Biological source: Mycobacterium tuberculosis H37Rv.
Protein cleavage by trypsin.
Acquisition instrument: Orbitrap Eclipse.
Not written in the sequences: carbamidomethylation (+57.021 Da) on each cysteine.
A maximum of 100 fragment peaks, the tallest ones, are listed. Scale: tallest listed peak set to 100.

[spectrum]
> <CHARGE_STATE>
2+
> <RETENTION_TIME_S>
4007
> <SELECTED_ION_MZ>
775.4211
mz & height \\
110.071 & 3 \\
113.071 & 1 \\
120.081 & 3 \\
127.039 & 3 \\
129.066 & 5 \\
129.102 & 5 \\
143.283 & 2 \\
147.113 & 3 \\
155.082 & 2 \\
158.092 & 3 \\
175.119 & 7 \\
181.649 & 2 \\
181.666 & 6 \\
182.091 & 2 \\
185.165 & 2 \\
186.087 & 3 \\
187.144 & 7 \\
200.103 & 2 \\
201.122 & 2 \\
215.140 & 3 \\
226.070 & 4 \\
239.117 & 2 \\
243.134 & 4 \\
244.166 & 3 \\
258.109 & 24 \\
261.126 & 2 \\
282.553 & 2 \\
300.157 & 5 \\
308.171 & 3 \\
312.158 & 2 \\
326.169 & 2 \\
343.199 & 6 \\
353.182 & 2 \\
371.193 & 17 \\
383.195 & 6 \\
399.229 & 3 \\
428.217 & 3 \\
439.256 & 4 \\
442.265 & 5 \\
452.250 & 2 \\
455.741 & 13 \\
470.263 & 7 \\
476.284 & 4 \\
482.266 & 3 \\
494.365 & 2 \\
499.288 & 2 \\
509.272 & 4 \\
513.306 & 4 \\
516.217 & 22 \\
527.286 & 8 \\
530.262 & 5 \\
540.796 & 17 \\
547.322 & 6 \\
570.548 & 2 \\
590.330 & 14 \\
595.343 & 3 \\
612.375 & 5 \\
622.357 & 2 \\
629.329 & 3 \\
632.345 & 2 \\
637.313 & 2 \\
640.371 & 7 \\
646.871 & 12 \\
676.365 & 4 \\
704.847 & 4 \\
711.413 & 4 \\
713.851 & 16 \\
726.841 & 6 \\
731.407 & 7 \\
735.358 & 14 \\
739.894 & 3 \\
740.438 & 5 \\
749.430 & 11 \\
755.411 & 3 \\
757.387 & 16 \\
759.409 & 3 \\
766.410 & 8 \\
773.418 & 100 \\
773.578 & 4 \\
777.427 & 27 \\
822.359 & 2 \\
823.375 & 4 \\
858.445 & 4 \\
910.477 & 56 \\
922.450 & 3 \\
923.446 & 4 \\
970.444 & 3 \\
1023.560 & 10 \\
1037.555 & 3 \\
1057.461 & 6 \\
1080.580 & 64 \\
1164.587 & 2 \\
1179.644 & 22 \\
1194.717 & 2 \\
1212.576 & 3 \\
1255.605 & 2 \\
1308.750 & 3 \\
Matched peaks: 110.071 imm H; 129.066 b2; 158.092 y1-NH3; 175.119 y1; 187.144 int(TI-CO); 215.140 int(TI); 243.134 int(EL); 258.109 b3; 300.157 int(GEL); 308.171 int(GLH); 343.199 a4; 353.182 b4-H2O; 371.193 b4; 442.265 a5; 452.250 b5-H2O; 455.741 y8²⁺; 470.263 b5; 476.284 y4; 499.288 a6; 509.272 b6-H2O; 527.286 b6; 540.796 y10²⁺; 547.322 y5; 590.330 y11²⁺; 612.375 a7; 622.357 b7-H2O; 640.371 b7; 646.871 y12²⁺; 676.365 y6; 749.430 a8; 755.411 y7-H2O; 759.409 b8-H2O; 766.410 prec-H2O²⁺; 773.418 y7; 777.427 b8; 910.477 y8; 1023.560 y9; 1080.580 y10; 1179.644 y11
Suggested sequence: AGELVGLHPEATISR (confidence 99%)
Theoretical neutral mass: 1548.8260 Da
Precursor error: +1.1 ppm
Bonds covered: 11 of 14
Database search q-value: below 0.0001
Protein: Possible acyltransferase (Rv3814c, O07809)
Organism: Mycobacterium tuberculosis
Order not shown by the fragments: A1-G2, T12-S14